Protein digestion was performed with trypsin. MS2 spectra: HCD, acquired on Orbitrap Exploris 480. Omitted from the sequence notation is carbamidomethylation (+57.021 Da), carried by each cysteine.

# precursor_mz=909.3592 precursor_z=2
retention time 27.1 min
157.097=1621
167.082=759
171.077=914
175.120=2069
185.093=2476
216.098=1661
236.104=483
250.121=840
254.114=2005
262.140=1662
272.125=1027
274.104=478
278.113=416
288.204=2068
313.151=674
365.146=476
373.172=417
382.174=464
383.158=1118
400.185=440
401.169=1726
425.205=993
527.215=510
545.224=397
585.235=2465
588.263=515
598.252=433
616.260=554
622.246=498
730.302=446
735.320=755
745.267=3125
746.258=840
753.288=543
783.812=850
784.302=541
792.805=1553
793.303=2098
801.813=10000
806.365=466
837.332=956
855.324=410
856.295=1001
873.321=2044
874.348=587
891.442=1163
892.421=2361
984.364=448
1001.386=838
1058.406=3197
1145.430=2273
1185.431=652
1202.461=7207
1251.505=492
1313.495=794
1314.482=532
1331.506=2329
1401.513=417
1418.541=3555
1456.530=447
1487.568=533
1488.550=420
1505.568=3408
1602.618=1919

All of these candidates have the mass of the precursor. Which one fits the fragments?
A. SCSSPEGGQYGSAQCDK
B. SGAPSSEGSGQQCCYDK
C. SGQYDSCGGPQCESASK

The answer is SGAPSSEGSGQQCCYDK, option B. Count the b and y ions that match: 1 for A, 20 for B and 1 for C.

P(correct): 99%
Explained peaks: y2 = 262.140; y3 = 425.205; y4 = 585.235; y5 = 745.267; y6 = 873.321; y7 = 1001.386; y8 = 1058.406; y9 = 1145.430; y10 = 1202.461; y11 = 1331.506; y12 = 1418.541; y13 = 1505.568; y13^2 = 753.288; y14 = 1602.618; y14^2 = 801.813; y15^2 = 837.332; b3 = 216.098; b4 = 313.151; b5 = 400.185; b7 = 616.260; y6-17 = 856.295; y7-17 = 984.364; y10-17 = 1185.431; y11-18 = 1313.495; y11-17 = 1314.482; y12-17 = 1401.513; y13-18 = 1487.568; y13-17 = 1488.550; y14-18^2 = 792.805; y14-17^2 = 793.303; b5-18 = 382.174; b7-18 = 598.252; a7 = 588.263; int PS-28 = 157.097; int PS-18 = 167.082; int PS = 185.093; int PSS-18 = 254.114; int PSS = 272.125; int SEG = 274.104; int PSSE = 401.169; int PSSEGS = 545.224